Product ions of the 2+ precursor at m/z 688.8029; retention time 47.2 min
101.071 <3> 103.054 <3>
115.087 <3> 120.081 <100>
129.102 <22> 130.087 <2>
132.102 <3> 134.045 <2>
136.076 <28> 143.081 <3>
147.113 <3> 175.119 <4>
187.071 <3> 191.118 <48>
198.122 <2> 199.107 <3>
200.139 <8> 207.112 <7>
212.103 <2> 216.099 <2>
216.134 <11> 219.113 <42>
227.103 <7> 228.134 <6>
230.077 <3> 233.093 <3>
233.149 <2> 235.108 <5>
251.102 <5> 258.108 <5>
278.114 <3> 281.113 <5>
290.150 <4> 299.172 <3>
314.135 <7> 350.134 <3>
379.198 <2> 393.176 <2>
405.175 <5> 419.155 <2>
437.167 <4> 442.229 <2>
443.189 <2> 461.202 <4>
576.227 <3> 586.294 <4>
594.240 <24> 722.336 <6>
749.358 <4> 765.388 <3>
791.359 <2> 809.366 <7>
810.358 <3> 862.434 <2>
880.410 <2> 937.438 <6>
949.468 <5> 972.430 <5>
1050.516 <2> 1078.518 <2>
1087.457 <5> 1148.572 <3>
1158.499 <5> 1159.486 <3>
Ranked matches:
1) FAADYSKPESFD: 99%
Calculated monoisotopic mass: 1375.5932 Da
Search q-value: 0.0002
Protein: Epidermal growth factor receptor pathway substrate clone 15, isoform A (Eps-15, Q9W111)
Residues: 1228-1239
Measured neutral mass: 1375.591 Da
Specificity: one end was not made by the enzyme
Assignments:
115.087 → internal AA-CO
120.081 → immonium F
134.045 → y1
136.076 → immonium Y
143.081 → internal AA
187.071 → internal AD
191.118 → a2
198.122 → internal SK-H2O
199.107 → internal PE-CO
207.112 → internal SF-CO
216.134 → internal SK
219.113 → b2
227.103 → internal PE
233.093 → internal YS-H2O
235.108 → internal SF
251.102 → internal YS
258.108 → internal AAD
281.113 → y2
290.150 → b3
314.135 → internal PES
350.134 → y3-H2O
379.198 → internal YSK
405.175 → b4
437.167 → internal ADYS
442.229 → internal SKPE
461.202 → internal PESF
576.227 → y5-H2O
594.240 → y5
722.336 → y6
791.359 → y7-H2O
809.366 → y7
972.430 → y8
1087.457 → y9
1158.499 → y10

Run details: Taxon: Drosophila melanogaster. Digestion protease: trypsin. Instrument and fragmentation method: Q Exactive, HCD.